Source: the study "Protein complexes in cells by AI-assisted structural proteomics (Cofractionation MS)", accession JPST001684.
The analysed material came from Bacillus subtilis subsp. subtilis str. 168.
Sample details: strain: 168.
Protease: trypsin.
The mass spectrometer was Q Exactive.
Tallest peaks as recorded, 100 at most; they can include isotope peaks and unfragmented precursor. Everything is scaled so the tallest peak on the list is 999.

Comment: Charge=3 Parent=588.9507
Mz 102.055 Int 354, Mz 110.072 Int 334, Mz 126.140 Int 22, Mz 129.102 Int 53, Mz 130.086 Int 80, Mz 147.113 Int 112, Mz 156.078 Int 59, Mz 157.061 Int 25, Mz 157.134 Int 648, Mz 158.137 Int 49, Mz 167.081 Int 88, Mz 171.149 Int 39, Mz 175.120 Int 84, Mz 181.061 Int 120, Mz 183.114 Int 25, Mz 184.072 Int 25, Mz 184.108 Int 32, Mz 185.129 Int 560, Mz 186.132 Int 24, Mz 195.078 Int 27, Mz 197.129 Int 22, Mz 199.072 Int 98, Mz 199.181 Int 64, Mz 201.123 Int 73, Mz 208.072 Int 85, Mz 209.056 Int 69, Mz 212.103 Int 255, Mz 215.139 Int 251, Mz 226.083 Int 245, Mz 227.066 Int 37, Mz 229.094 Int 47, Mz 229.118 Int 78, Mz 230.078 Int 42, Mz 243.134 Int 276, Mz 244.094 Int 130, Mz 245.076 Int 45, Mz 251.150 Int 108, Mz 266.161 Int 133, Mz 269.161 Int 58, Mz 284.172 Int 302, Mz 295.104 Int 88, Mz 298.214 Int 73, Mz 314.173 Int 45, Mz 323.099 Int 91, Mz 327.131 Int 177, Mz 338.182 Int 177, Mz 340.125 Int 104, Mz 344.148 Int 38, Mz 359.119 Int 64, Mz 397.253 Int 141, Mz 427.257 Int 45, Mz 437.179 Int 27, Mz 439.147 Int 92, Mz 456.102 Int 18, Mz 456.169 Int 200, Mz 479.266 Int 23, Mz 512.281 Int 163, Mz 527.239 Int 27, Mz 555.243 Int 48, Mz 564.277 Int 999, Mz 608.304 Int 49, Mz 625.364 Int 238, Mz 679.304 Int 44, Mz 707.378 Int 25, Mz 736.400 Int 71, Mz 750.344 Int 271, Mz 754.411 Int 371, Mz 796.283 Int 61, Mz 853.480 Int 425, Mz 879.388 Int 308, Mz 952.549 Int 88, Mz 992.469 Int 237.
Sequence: ENNPNDEVVELDLHK (0.99)
PTMs: none
Molecular formula: C74H117N21O29
Theoretical neutral mass: 1763.8326 Da
Precursor error: -1.3 ppm
Measured neutral mass: 1763.830 Da
Residues the ladder does not order: E1-N2, N3-E7
What each peak is: 102.055 a1, 110.072 imm(H), 129.102 y1-18, 130.086 y1-17, 147.113 y1, 226.083 b2-18, 227.066 b2-17, 244.094 b2, 266.161 y2-18, 284.172 y2, 327.131 int. PND, 340.125 b3-18, 344.148 int. DEV, 359.119 int. NDE, 397.253 y3, 437.179 b4-18, 512.281 y4, 555.243 int. PNDEV, 625.364 y5, 736.400 y6-18, 754.411 y6, 796.283 b7-17, 853.480 y7, 952.549 y8